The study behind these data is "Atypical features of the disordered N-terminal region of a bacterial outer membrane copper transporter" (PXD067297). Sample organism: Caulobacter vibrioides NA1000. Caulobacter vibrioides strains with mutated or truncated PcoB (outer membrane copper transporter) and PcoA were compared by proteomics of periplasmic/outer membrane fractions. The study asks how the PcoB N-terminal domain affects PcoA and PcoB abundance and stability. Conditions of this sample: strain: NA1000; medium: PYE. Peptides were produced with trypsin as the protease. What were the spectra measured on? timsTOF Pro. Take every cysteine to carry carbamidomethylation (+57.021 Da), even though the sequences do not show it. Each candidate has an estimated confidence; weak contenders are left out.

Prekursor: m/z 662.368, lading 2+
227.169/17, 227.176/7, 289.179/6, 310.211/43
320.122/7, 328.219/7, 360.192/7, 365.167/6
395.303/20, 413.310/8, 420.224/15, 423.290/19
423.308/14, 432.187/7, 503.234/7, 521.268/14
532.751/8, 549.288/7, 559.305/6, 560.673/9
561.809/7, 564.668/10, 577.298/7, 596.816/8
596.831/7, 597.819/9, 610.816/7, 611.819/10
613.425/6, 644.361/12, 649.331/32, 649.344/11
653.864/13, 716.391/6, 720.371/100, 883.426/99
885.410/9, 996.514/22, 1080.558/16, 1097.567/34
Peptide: LLTLYAQTMAAK, probability 99%
Theoretical neutral mass: 1322.7268 Da
Share of listed intensity explained: 67%
Organism: Caulobacter vibrioides
Interpreted peaks: {"y4+": 420.224, "y5+": 521.268, "y6+": 649.331, "y7+": 720.371, "y8+": 883.426, "y9+": 996.514, "y10+": 1097.567, "y10++": 549.288, "b2+": 227.176, "b3+": 328.219, "y10-NH3+": 1080.558, "y11-H2O++": 596.816, "b3-H2O+": 310.211, "b4-H2O+": 423.290, "precursor-NH3++": 653.864, "int. AQTM": 432.187}